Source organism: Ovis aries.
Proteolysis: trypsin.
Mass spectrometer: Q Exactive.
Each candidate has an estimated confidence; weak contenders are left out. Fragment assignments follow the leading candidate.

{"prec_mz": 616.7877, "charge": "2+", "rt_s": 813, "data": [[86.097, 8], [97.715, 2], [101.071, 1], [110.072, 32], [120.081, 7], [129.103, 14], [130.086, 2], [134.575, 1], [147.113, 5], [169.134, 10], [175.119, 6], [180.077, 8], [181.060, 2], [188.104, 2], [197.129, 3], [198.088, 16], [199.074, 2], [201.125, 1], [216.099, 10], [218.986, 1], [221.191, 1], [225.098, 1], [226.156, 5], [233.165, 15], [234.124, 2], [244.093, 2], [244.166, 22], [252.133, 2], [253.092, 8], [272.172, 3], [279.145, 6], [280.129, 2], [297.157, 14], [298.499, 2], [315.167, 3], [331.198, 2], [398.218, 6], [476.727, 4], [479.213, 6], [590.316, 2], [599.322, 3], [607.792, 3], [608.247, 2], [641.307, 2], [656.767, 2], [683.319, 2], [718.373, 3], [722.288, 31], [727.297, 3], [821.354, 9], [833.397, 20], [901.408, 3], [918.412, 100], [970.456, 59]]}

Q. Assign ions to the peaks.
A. 175.119 = y1 +R | 608.247 = y5 | 722.288 = y6 +N | 821.354 = y7 +V | 918.412 = y8 +P | 216.099 = b2 +QS | 315.167 = b3 +V | 198.088 = b2-H2O | 199.074 = b2-NH3 | 297.157 = b3-H2O | 101.071 = a1 | 188.104 = a2 | 169.134 = int(VP-CO) | 197.129 = int(VP) | 244.093 = int(NE)

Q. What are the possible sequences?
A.
  QSVPVNESC[Carbamidomethyl]GR | almost certain

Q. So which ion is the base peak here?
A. mz=918.412; ion=y8; description=the last 8 residues (PVNESCGR), charge 1+

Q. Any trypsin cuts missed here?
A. None present.